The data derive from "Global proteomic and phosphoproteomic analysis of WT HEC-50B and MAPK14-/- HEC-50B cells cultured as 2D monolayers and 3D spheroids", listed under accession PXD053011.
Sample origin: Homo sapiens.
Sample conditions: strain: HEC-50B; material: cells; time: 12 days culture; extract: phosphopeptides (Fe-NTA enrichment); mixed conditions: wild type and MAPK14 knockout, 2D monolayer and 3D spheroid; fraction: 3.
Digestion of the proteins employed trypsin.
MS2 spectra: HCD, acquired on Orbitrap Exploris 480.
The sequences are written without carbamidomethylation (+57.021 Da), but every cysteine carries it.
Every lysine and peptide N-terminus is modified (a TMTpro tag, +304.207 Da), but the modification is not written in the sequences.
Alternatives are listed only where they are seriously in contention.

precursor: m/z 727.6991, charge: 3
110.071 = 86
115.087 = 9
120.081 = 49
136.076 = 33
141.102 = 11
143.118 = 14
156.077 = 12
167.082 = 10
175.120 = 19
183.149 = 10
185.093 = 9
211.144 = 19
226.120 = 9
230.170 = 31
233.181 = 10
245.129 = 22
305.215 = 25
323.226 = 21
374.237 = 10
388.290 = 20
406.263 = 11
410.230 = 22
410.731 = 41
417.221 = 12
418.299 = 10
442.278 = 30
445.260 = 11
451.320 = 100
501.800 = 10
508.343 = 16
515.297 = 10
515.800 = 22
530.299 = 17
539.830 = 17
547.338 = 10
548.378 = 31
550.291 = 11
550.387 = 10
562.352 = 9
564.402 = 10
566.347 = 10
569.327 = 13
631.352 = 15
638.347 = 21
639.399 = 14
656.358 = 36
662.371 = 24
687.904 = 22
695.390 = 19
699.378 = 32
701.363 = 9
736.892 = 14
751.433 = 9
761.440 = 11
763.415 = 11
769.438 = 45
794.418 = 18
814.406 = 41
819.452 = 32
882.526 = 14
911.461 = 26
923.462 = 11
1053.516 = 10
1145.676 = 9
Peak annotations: 769.438 = b4 | 656.358 = b3 | 136.076 = Imm-Y | 305.215 = cleaved tag | 638.347 = b3-H2O | 175.120 = y1 | 794.418 = y6 | 530.299 = y4 | 631.352 = y5 | 882.526 = b5 | 569.327 = b2 | 417.221 = y3 | 406.263 = b1 | 923.462 = y7 | 751.433 = b4-H2O
Best hit: TYSILCSEEYTIQNR
Chance of being right: 99%
Lower-ranked matches: none in contention
Modified residues: only the fixed ones | Formula: C88[13C]7H150N22[15N]2O32S | Explained intensity: 23% | Source protein: Cohesin subunit SA-1 (STAG1, Q8WVM7) | Taxon: Homo sapiens | Measured neutral mass: 2180.075 Da